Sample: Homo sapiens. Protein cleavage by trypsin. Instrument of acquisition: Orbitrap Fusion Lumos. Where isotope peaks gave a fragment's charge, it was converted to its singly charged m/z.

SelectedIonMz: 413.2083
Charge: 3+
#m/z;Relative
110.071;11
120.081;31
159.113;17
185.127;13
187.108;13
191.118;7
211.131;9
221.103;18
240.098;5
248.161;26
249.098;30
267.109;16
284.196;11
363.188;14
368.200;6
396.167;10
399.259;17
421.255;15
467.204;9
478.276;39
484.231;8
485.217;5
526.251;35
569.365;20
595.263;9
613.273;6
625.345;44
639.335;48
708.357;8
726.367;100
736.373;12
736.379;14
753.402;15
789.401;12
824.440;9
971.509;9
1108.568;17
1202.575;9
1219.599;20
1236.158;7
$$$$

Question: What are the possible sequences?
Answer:
  EHFAQFGHVR(+10.01) | 0.99

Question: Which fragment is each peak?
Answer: 185.127 is y1 | 284.196 is y2 | 421.255 is y3 | 211.131 is y3++ | 478.276 is y4 | 625.345 is y5 | 753.402 is y6 | 824.440 is y7 | 971.509 is y8 | 1108.568 is y9 | 267.109 is b2 | 485.217 is b4 | 613.273 is b5 | 736.379 is y6-NH3 | 249.098 is b2-H2O | 396.167 is b3-H2O | 467.204 is b4-H2O | 595.263 is b5-H2O | 484.231 is internal HFAQ | 110.071 is immonium H | 120.081 is immonium F

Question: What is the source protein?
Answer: SRA stem-loop-interacting RNA-binding protein, mitochondrial (SLIRP, Q9GZT3), residues 37 to 46.